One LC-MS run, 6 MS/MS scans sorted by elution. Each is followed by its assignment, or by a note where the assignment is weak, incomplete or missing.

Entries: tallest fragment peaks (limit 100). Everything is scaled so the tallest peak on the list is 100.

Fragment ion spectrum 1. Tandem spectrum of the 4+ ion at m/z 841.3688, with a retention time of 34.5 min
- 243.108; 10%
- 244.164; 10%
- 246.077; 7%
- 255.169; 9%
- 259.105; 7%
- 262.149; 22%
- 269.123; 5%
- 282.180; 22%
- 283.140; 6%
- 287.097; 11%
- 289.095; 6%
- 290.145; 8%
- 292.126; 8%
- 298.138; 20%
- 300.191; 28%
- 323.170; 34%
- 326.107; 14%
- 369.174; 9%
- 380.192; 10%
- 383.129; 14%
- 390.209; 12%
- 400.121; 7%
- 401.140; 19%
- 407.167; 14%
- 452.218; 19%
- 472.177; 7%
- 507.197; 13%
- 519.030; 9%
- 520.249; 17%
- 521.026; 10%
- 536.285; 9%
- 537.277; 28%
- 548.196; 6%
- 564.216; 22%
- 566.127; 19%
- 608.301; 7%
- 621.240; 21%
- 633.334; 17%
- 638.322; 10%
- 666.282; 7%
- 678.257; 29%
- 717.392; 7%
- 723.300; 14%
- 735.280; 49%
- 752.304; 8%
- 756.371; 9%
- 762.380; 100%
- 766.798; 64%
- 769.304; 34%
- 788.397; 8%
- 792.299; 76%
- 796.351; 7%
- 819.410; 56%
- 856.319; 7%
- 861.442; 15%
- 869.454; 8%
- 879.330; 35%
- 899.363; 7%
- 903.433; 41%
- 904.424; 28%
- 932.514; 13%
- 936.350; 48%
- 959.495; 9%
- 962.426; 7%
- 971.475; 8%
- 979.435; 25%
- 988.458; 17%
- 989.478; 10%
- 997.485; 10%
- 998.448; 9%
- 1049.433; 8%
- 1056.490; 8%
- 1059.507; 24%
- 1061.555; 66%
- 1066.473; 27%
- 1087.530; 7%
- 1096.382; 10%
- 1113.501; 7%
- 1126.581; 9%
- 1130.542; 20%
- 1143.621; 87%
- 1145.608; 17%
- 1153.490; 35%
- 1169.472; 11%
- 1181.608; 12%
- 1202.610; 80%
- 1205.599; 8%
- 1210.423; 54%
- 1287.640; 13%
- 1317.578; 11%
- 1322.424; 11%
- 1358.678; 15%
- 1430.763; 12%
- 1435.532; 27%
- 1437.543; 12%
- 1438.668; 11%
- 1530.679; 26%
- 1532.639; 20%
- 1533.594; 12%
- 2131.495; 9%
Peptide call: TVVPGDHLLEPEAAGGGGGDPPQGGC[Carbamidomethyl]GSGGGGGGC[Carbamidomethyl]DR at M+1
Probability: 99%
Calculated mass: 3360.4484 Da
Peak annotations:
- internal QGG, 243.108
- b3-H2O, 282.180
- internal PQG, 283.140
- internal GGGD, 287.097
- y2, 290.145
- internal PEA, 298.138
- b3, 300.191
- internal PPQ, 323.170
- internal VPGD, 369.174
- internal PPQG, 380.192
- internal PGDH, 407.167
- y4, 507.197
- internal PGDHL, 520.249
- y5, 564.216
- y6, 621.240
- internal PGDHLL, 633.334
- y7, 678.257
- y8, 735.280
- y17++, 766.798
- y9, 792.299
- y10, 879.330
- b9, 932.514
- y11, 936.350
- b10, 1061.555
- y12, 1096.382
- y14, 1210.423
- b12, 1287.640
- b13, 1358.678
- y16, 1435.532

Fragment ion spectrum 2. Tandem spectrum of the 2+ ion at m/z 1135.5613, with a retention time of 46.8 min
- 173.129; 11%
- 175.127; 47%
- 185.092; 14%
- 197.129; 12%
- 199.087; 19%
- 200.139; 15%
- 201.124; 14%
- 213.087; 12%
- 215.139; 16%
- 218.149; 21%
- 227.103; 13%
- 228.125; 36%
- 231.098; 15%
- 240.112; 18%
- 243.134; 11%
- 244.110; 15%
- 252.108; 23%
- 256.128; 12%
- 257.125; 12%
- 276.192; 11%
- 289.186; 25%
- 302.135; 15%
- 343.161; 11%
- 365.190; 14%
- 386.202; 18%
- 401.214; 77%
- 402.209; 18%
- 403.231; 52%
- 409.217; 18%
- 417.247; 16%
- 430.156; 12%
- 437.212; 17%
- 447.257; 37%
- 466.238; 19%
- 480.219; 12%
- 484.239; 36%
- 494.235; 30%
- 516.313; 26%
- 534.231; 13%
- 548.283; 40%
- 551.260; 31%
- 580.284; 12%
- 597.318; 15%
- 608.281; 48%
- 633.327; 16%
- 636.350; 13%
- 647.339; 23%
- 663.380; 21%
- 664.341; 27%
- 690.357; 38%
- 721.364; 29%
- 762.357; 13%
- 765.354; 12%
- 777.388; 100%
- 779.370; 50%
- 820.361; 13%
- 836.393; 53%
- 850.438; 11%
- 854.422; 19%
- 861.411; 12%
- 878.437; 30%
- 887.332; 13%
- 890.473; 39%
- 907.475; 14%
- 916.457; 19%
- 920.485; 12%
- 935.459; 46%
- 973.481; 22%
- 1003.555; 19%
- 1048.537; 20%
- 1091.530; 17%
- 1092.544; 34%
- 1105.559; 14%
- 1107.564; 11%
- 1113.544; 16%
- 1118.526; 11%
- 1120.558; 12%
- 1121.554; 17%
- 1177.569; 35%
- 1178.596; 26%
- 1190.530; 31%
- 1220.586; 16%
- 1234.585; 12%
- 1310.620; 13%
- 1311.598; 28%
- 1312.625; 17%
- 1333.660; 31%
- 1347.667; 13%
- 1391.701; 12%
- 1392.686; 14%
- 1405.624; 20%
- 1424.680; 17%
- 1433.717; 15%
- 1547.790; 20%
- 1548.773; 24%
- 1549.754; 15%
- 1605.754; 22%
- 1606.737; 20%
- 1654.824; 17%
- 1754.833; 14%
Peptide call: no peptide assigned

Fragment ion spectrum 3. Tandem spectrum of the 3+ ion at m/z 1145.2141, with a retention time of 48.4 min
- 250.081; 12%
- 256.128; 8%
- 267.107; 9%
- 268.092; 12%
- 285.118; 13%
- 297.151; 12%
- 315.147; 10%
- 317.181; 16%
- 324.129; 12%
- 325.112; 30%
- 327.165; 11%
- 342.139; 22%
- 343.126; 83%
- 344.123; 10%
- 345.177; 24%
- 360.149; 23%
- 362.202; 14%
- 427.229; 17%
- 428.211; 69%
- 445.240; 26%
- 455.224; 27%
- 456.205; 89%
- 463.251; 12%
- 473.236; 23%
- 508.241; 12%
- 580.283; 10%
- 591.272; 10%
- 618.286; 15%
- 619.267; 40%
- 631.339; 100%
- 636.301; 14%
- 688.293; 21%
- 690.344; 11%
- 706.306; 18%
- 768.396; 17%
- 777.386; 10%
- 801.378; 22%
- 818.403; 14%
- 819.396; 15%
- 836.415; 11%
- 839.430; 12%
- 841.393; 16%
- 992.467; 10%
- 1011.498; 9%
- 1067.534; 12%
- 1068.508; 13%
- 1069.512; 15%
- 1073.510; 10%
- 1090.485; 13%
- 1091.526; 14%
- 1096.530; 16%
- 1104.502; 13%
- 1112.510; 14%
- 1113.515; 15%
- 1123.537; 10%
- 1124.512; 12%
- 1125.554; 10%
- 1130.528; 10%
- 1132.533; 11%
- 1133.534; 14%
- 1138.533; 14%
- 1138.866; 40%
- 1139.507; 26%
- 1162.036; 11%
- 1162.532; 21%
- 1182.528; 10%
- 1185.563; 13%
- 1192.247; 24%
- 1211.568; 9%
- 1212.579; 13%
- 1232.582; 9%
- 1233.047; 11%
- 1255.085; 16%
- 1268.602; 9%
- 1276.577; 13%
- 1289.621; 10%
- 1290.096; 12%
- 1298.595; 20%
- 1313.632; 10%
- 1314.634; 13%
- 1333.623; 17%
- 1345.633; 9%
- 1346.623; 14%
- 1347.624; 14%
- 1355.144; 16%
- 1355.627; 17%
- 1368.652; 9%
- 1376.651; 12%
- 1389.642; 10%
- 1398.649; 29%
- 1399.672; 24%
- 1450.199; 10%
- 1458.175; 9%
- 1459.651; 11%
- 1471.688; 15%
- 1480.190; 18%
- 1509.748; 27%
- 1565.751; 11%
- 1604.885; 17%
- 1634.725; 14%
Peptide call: [Carbamyl]-SLPSVETLGC[Carbamidomethyl]TSVIC[Carbamidomethyl]SDKTGTLTTNQM[Oxidation]SVC[Carbamidomethyl]K
Probability: 20%
Next best: GFAFVEFELAEDAAAAIDNMNESELFGRTIR 10%; anything else 70%
Another sequence also explains some of the peaks.
Peak annotations (top candidate):
- b4, 428.211
- y15-H2O++, 841.393
- b20++, 1068.508
- b10-H2O, 1069.512
- y20-CH4SO++, 1091.526
- y20++, 1123.537
- p-NH3+++, 1139.507
- y11, 1298.595
- b25++, 1333.623
- y12, 1355.627
- y25++, 1389.642

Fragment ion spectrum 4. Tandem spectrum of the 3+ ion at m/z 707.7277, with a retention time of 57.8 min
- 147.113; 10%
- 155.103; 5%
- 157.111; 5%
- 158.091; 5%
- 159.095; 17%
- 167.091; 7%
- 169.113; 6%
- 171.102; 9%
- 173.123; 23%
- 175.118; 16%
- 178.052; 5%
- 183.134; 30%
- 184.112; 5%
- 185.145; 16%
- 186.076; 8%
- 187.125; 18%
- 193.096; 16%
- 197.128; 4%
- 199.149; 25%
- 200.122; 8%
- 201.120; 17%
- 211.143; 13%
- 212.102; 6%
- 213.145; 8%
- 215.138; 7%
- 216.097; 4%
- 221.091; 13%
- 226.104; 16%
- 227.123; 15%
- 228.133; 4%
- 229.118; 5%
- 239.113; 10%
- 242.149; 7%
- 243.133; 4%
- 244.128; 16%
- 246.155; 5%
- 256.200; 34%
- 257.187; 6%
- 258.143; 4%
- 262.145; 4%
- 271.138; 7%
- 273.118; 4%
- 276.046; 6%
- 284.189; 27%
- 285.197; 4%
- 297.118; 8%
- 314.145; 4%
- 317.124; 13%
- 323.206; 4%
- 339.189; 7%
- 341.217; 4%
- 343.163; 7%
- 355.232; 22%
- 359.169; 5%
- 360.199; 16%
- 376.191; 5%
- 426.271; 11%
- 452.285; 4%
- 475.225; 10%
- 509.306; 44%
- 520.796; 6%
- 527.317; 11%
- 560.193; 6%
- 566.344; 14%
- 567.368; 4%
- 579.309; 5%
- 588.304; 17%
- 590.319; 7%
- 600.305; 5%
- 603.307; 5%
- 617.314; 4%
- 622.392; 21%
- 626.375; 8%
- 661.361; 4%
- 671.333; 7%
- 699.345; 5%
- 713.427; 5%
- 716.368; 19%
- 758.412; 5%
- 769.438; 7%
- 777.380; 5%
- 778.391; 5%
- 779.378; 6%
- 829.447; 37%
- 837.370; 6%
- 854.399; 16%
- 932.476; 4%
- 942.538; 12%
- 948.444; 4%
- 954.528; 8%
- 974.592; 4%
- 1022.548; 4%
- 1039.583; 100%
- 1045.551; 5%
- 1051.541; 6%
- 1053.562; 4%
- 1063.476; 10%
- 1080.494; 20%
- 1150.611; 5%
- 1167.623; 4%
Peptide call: [Carbamidomethyl]-IIAATIENAQPILQIDNAR
Probability: 75%
Next best: anything else 25%
Peak annotations:
- y1-NH3, 158.091
- y1, 175.118
- internal AAT, 244.128
- y2, 246.155
- a2, 256.200
- internal NAQ, 314.145
- internal IDN, 343.163
- b3, 355.232
- y3, 360.199
- b4, 426.271
- internal QPIL, 452.285
- y4, 475.225
- b5-H2O, 509.306
- b5, 527.317
- y5, 588.304
- b6-H2O, 622.392
- y6-NH3, 699.345
- y6, 716.368
- b7, 769.438
- y7, 829.447
- y8, 942.538
- b9, 954.528
- y9-NH3, 1022.548
- y9, 1039.583
- y10-NH3, 1150.611

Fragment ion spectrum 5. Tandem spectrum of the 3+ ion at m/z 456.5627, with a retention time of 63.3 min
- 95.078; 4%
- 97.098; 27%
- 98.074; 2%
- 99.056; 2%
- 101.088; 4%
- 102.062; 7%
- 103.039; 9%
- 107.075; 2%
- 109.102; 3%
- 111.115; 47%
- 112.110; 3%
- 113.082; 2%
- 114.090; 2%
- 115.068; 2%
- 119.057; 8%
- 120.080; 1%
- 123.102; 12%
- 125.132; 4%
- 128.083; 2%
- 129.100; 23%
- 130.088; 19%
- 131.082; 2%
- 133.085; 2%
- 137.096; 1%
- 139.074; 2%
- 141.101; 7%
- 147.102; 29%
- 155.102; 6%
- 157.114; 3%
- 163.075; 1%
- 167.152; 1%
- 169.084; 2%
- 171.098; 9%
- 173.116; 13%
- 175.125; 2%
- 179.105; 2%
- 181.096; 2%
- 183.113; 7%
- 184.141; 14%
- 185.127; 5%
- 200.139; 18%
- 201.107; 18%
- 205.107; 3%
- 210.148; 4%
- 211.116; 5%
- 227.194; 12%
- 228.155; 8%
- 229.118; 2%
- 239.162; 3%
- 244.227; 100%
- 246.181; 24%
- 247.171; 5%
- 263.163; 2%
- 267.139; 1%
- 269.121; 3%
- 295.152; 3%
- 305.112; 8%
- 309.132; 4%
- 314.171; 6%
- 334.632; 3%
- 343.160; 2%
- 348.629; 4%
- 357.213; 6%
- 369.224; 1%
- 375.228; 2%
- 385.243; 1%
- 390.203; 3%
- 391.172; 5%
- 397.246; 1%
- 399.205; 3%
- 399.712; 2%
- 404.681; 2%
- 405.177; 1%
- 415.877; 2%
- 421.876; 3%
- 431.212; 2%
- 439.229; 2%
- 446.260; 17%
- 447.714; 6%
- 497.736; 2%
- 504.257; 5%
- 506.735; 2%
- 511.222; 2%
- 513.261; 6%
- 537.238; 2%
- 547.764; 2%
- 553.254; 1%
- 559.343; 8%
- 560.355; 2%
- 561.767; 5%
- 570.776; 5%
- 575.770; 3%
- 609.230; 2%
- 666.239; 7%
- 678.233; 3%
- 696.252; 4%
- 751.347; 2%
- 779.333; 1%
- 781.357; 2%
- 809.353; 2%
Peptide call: NLDLDSIIAEVK plus a potassium ion in place of a proton (+37.956 Da), site not determined
Probability: 90%
Peak annotations:
- y1-NH3, 130.088
- a2, 200.139
- y2, 246.181
- b3, 343.160
- y3-H2O, 357.213
- y3, 375.228
- y4, 446.260
- y8-H2O++, 447.714
- y9-H2O++, 504.257
- y9++, 513.261
- y5, 559.343
- y10-H2O++, 561.767
- y10++, 570.776
- b5, 609.230
- b6, 696.252
- b7, 809.353

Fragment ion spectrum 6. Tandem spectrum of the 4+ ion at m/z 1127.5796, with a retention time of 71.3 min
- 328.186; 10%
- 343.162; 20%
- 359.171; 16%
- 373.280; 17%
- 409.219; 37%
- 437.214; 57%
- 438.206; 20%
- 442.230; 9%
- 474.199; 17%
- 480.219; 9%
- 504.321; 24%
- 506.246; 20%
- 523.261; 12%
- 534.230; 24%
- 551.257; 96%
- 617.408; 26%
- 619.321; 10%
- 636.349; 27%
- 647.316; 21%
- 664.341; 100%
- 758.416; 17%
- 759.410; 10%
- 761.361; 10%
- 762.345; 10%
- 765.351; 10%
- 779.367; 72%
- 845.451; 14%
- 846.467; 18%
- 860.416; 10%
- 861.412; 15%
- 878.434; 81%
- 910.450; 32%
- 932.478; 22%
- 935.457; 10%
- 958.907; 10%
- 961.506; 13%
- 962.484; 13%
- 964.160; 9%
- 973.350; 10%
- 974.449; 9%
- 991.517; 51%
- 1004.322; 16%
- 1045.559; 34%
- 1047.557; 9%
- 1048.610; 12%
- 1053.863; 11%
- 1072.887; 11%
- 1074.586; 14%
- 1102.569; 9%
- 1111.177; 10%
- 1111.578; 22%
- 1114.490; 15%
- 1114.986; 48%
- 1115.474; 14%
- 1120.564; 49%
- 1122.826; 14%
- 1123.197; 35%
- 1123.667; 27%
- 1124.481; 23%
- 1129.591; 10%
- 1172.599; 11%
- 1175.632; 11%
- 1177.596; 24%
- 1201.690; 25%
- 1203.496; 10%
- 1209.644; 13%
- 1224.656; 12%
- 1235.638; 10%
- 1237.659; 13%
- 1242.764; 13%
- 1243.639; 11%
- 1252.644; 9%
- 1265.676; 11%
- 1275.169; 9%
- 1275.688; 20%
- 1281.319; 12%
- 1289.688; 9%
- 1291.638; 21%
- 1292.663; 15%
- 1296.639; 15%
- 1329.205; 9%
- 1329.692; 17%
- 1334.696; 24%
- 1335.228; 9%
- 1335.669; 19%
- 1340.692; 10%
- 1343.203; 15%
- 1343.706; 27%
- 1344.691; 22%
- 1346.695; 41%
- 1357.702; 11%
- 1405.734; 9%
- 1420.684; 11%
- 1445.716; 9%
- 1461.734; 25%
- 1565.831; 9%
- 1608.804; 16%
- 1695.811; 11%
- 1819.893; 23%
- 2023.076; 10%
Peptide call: LGEHNIDVLEGNEQFINAAKIITH[Oxidation]P[Oxidation]NFNGNTLDNDIMLIK
Probability: 40%
Next best: anything else 60%
Peak annotations:
- internal IDV, 328.186
- internal NID, 343.162
- y3, 373.280
- a4, 409.219
- b4, 437.214
- internal NIDV, 442.230
- internal NDIM, 474.199
- internal HNID, 480.219
- y4, 504.321
- a5, 523.261
- b5-NH3, 534.230
- b5, 551.257
- y5, 617.408
- y11-H2O++, 636.349
- b6-NH3, 647.316
- b6, 664.341
- b7-H2O, 761.361
- b7-NH3, 762.345
- b7, 779.367
- y7, 846.467
- b8-H2O, 860.416
- b8-NH3, 861.412
- b8, 878.434
- y8, 961.506
- b9, 991.517
- y28+++, 1072.887
- y9, 1074.586
- b10-H2O, 1102.569
- b10, 1120.564
- y10, 1175.632
- b11, 1177.596
- y33+++, 1243.639
- y11, 1289.688
- b12, 1291.638
- y12-NH3, 1329.692
- y12, 1346.695
- y36+++, 1357.702
- b13, 1420.684
- y28++, 1608.804
- b15, 1695.811

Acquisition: Sample source (organism): Mus musculus. The study asks why Kv1 potassium channels are downregulated in Lgi1 knock-out mice, a model of autosomal dominant lateral temporal lobe epilepsy. Kv1.2 complexes were immunoprecipitated from brains or hippocampi of wild type and Lgi1 knock-out juvenile mice in triplicate and analysed by mass spectrometry to compare the Kv1 interactome. The digesting enzyme was trypsin. Mass spectrometer used: Q Exactive.